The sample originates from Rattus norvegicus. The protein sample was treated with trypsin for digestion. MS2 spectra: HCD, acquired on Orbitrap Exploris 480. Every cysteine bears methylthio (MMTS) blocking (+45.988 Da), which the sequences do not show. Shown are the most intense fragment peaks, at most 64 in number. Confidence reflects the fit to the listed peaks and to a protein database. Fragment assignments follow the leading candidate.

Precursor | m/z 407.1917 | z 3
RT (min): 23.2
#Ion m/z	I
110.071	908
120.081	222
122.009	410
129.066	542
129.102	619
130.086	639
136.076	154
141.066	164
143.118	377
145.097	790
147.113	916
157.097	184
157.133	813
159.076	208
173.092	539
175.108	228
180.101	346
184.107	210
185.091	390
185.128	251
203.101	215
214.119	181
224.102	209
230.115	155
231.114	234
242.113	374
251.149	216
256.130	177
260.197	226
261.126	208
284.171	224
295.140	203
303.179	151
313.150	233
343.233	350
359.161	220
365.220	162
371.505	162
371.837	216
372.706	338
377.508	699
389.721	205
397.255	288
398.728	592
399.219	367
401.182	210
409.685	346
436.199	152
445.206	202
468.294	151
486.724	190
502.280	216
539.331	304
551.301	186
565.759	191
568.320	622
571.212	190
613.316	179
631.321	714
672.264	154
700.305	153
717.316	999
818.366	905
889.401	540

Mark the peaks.
Imm-H	110.071
b2	129.066
y1-H2O	129.102
y1-NH3	130.086
y1	147.113
b3	230.115
y2	260.197
b4-H2O	313.150
y6^2+	359.161
y3	397.255
prec-H2O^3+	401.182
y7^2+	409.685
y8-H2O^2+	436.199
y8^2+	445.206
y9-H2O^2+	486.724
y11-H2O^2+	565.759
y5	568.320
y6	717.316
y7	818.366
y8	889.401

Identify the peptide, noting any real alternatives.
1. AGTTATCGNHIK, almost certain

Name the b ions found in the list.
b2 and b3.

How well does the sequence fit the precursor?
The calculated m/z equals 407.1901; accordingly, the error equals +3.9 ppm.

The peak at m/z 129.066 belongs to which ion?
What appears at m/z 129.066 is b2, namely the first 2 residues (AG), charge 1+.